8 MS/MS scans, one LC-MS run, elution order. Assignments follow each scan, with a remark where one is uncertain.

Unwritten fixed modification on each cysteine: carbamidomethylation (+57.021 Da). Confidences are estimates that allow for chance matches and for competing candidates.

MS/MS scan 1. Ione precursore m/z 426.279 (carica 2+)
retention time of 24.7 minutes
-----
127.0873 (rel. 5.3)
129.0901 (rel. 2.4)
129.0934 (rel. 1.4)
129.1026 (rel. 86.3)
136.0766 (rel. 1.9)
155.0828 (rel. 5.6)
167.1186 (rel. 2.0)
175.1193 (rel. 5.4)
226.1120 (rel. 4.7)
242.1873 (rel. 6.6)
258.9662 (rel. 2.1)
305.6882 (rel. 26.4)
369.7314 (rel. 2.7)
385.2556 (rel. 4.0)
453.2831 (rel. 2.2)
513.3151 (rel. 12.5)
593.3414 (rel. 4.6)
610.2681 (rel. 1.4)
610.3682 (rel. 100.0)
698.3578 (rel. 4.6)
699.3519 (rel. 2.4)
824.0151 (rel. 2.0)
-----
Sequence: LKPGAPLR
Confidence: probable
Formula: C39H70N12O9 | Bonds covered: 5 of 7
Explained peaks: y1 at 175.1193 | y3 at 385.2556 | y5 at 513.3151 | y6 at 610.3682 | y6 2+ at 305.6882 | y7 2+ at 369.7314 | b2 at 242.1873 | y6-NH3 at 593.3414 | internal PG-CO at 127.0873 | internal PG at 155.0828

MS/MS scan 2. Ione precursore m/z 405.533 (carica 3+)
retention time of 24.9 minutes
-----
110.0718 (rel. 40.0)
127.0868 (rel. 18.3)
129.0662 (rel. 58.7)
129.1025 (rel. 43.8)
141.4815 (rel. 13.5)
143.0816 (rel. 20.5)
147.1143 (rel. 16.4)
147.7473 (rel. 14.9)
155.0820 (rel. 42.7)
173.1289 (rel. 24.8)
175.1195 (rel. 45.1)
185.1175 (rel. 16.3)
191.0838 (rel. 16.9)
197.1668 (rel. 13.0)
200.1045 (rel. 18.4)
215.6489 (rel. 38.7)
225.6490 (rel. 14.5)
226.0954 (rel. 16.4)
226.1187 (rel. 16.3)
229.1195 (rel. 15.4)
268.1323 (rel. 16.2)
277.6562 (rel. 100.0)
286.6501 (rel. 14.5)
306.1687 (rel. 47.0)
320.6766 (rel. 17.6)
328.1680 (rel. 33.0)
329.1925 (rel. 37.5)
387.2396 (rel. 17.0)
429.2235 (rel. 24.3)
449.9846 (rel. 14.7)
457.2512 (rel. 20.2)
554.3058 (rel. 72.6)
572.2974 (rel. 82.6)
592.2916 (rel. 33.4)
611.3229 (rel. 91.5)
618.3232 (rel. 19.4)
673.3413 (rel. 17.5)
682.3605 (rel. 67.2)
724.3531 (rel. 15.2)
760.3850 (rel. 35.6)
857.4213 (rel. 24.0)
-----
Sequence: IDEPSTPYHR
Confidence: probable
Formula: C53H79N15O18 | Bonds covered: 6 of 9 | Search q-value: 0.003
Explained peaks: y1 at 175.1195 | y4 at 572.2974 | y4 2+ at 286.6501 | y5 at 673.3413 | y6 at 760.3850 | y7 at 857.4213 | y7 2+ at 429.2235 | b2 at 229.1195 | y5-H2O 2+ at 328.1680 | Imm-H at 110.0718

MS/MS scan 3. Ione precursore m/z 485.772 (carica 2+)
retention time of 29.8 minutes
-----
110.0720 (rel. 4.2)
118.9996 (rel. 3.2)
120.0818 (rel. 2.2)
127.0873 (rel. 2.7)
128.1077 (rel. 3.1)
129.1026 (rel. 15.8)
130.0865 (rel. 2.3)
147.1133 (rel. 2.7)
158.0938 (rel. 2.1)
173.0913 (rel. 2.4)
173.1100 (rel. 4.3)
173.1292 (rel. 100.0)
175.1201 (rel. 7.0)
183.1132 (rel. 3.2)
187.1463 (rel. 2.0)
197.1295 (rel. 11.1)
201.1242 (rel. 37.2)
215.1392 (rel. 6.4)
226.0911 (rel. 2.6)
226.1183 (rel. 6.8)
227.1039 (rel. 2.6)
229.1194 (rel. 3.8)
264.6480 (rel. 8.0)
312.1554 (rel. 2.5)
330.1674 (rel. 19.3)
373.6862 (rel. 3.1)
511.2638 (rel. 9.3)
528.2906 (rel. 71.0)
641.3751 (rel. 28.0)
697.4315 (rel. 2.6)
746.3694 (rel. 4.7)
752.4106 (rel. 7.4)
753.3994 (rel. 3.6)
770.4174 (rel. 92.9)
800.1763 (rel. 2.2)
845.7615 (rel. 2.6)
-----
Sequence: TVELPQQR
Confidence: favoured
Explained peaks: y1 at 175.1201 | y4 at 528.2906 | y4 2+ at 264.6480 | y5 at 641.3751 | y6 at 770.4174 | b2 at 201.1242 | b3 at 330.1674 | y1-NH3 at 158.0938 | y4-NH3 at 511.2638 | y6-H2O at 752.4106 | b2-H2O at 183.1132 | b3-H2O at 312.1554 | a2 at 173.1292 | internal PQ at 226.1183 | internal VE at 229.1194

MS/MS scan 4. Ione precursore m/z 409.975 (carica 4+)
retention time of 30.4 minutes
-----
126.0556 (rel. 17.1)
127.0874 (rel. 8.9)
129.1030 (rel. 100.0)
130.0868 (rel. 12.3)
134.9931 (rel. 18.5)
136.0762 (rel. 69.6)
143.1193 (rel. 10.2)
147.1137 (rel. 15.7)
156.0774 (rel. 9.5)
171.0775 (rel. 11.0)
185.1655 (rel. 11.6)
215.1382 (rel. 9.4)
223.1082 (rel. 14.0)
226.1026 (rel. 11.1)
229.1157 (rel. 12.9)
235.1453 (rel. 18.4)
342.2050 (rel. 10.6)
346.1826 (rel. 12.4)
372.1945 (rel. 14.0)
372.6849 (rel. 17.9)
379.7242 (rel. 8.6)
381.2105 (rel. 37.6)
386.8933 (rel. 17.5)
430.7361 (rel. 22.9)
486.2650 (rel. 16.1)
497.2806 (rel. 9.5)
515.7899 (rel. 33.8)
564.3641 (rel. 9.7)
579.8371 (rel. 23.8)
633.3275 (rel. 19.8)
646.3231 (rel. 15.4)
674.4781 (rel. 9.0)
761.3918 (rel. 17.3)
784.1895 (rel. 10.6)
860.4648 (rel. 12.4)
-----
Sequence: ESYVKGLVQSREGGK
Confidence: probable
Formula: C70H117N21O24 | Bonds covered: 5 of 14 | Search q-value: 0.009
Explained peaks: y1 at 147.1137 | y7 at 761.3918 | y8 at 860.4648 | y8 2+ at 430.7361 | y10 2+ at 515.7899 | y11 2+ at 579.8371 | y11 3+ at 386.8933 | y1-H2O at 129.1030 | y1-NH3 at 130.0868 | y4-H2O at 372.1945 | y7-NH3 2+ at 372.6849 | b6-H2O at 646.3231 | Imm-Y at 136.0762

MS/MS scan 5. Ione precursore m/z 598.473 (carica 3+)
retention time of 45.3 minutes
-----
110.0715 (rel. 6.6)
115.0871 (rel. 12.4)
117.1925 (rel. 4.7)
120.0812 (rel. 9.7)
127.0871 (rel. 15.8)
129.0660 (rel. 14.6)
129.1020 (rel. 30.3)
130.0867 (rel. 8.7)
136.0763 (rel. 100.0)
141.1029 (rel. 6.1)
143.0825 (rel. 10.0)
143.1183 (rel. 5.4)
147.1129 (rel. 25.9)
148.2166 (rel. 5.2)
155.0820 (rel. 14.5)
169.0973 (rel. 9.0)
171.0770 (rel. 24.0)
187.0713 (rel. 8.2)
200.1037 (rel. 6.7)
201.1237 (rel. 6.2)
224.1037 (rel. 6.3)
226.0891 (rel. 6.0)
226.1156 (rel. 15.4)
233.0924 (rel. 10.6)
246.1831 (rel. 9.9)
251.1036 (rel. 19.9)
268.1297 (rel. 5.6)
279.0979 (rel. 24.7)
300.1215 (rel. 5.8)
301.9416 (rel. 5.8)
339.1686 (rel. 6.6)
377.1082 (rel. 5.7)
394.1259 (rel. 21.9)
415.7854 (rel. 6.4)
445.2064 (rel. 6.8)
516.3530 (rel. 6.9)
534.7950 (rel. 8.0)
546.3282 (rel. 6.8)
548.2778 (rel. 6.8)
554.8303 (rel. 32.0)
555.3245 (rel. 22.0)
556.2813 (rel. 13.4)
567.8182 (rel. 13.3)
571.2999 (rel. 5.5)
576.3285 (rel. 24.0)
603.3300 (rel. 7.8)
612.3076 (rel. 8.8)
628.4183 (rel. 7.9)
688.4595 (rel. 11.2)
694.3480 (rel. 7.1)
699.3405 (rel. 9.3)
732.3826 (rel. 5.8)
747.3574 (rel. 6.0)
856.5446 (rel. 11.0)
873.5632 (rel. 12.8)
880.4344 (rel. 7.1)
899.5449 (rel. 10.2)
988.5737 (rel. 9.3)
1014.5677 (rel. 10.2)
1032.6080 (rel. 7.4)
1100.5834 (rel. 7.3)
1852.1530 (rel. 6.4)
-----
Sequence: no confident match

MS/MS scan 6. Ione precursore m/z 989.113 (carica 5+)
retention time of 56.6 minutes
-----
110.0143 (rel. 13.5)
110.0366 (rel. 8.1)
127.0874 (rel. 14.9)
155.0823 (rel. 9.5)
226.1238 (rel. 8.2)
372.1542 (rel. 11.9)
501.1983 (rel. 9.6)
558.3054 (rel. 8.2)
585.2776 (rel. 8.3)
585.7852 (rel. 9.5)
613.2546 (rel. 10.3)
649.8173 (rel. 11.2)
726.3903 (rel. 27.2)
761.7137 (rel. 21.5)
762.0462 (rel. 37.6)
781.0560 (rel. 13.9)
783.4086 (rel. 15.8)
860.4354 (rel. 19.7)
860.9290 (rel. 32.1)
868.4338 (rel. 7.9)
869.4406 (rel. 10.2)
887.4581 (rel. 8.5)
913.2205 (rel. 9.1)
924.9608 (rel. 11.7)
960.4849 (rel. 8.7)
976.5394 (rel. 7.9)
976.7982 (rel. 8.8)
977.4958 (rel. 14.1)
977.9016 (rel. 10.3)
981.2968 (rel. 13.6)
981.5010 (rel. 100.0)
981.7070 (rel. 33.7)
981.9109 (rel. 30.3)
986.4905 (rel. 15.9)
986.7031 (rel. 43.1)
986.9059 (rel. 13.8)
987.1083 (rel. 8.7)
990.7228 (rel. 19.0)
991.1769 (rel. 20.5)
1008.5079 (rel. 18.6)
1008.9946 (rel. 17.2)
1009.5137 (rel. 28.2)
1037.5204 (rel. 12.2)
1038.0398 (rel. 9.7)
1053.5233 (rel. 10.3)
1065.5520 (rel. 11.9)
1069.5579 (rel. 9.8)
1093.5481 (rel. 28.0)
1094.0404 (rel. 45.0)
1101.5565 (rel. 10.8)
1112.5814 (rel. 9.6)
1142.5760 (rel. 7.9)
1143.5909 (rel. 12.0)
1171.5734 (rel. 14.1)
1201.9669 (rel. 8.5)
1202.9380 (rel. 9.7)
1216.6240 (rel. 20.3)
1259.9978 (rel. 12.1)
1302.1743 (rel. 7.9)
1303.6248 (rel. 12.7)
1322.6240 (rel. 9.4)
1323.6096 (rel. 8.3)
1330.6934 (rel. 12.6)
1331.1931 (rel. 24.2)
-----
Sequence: none found

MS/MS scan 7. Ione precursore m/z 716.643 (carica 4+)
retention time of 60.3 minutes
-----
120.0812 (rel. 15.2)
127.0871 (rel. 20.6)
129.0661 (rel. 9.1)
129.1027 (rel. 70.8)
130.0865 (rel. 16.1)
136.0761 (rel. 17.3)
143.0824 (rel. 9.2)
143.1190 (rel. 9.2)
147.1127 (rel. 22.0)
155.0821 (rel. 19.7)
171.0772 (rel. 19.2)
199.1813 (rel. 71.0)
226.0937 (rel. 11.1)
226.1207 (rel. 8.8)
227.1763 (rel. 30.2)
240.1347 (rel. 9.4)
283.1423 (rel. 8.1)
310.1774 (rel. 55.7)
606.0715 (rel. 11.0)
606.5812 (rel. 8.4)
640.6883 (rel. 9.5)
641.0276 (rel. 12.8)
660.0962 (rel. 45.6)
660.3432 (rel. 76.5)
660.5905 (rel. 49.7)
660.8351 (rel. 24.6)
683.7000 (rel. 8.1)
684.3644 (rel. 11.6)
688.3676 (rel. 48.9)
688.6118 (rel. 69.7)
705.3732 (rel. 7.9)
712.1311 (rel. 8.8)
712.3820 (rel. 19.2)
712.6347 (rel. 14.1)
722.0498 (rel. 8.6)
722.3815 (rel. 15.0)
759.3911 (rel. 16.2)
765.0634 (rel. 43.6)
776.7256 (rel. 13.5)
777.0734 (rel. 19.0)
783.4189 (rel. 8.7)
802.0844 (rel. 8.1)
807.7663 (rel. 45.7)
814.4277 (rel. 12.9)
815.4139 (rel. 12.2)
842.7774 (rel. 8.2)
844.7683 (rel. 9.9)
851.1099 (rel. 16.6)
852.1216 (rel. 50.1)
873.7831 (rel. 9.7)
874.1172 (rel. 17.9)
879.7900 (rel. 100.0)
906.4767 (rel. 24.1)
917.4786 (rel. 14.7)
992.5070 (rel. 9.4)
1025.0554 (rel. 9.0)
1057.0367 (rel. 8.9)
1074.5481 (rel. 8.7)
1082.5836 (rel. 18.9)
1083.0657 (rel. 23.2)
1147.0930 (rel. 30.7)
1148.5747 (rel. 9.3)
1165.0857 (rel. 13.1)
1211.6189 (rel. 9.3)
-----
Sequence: ILSEKEDEELLRPVTTSQRLSEYK
Confidence: probable
Formula: C124H207N33O44 | Bonds covered: 9 of 23 | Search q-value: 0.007
Explained peaks: y1 at 147.1127 | y2 at 310.1774 | y16 3+ at 640.6883 | y17 2+ at 1025.0554 | y17 3+ at 683.7000 | y18 2+ at 1082.5836 | y18 3+ at 722.0498 | y19 2+ at 1147.0930 | y19 3+ at 765.0634 | y20 3+ at 807.7663 | y22 3+ at 879.7900 | y22 4+ at 660.0962 | y23 3+ at 917.4786 | y23 4+ at 688.3676 | b2 at 227.1763 | b7 at 815.4139 | b22 3+ at 852.1216 | b23 3+ at 906.4767 | y1-H2O at 129.1027 | y1-NH3 at 130.0865 | y8-H2O at 992.5070 | a2 at 199.1813 | parent-H2O 4+ at 712.1311 | parent-NH3 4+ at 712.3820 | Imm-Y at 136.0761 | y16 3+ M+1 at 641.0276 | y22 4+ M+1 at 660.3432 | y22 4+ M+2 at 660.5905 | y22 4+ M+3 at 660.8351 | parent-NH3 4+ M+1 at 712.6347 | y18 3+ M+1 at 722.3815

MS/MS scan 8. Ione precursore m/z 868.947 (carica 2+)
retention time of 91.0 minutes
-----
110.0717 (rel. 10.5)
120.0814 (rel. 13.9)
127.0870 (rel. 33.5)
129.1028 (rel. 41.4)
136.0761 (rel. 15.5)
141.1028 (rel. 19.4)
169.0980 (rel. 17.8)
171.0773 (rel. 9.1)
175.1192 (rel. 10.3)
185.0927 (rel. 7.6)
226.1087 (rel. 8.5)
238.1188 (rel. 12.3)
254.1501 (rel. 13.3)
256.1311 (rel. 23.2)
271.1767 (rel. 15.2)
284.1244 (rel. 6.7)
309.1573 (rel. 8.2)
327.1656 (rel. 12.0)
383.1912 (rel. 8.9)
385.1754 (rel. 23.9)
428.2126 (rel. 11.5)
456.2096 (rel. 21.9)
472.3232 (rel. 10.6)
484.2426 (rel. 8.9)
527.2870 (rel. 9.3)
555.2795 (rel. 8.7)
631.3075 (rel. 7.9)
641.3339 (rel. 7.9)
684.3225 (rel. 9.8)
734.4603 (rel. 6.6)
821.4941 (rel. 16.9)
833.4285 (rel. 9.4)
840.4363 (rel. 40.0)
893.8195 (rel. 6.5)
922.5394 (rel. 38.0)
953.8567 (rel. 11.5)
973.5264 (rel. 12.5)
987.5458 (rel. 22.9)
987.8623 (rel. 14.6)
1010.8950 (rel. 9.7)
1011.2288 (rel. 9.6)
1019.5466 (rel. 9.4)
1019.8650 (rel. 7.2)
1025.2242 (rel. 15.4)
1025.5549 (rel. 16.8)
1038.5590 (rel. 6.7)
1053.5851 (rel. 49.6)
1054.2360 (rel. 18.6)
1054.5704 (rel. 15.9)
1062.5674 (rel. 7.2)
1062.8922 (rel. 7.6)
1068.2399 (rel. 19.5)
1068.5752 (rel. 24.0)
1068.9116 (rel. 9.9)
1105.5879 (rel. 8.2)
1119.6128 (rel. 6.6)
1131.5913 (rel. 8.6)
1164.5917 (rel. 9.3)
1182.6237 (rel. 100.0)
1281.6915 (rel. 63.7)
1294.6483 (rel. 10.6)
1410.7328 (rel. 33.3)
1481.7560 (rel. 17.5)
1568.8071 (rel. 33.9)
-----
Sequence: APSAEVEMTSYVLLAR
Confidence: probable
Formula: C76H125N19O25S | Bonds covered: 12 of 15 | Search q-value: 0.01
Explained peaks: y1 at 175.1192 | y4 at 472.3232 | y6 at 734.4603 | y7 at 821.4941 | y8 at 922.5394 | y9 at 1053.5851 | y9 2+ at 527.2870 | y10 at 1182.6237 | y11 at 1281.6915 | y12 at 1410.7328 | y13 at 1481.7560 | y14 at 1568.8071 | y15 2+ at 833.4285 | b2 at 169.0980 | b3 at 256.1311 | b4 at 327.1656 | b5 at 456.2096 | b6 at 555.2795 | b7 at 684.3225 | b3-H2O at 238.1188 | b4-H2O at 309.1573 | a2 at 141.1028 | a5 at 428.2126 | internal PS at 185.0927 | internal PSAE at 385.1754 | internal PSAEV at 484.2426 | Imm-Y at 136.0761

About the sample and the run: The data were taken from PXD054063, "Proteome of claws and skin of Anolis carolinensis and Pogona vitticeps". The study covers Anolis carolinensis and Pogona vitticeps. The study tests whether genes linked to claws (hair keratin homologs and epidermal differentiation complex genes EDYM1 and EDCCs) are expressed as proteins in lizard claws. Claws or claw-bearing toes and skin of the green anole and bearded dragon were compared by shotgun proteomics. Tissue lysed in urea/thiourea/CHAPSO/DTT at 70 °C, homogenized, reduced, alkylated, SP3 bead cleanup, trypsin/LysC digestion, SPE; nano-LC Ultimate 3000 with Orbitrap Exploris 480 and FAIMS. Recorded for this sample: material: back skin. The proteins had been digested by trypsin. The spectra come from Orbitrap Exploris 480, and fragmentation was by HCD.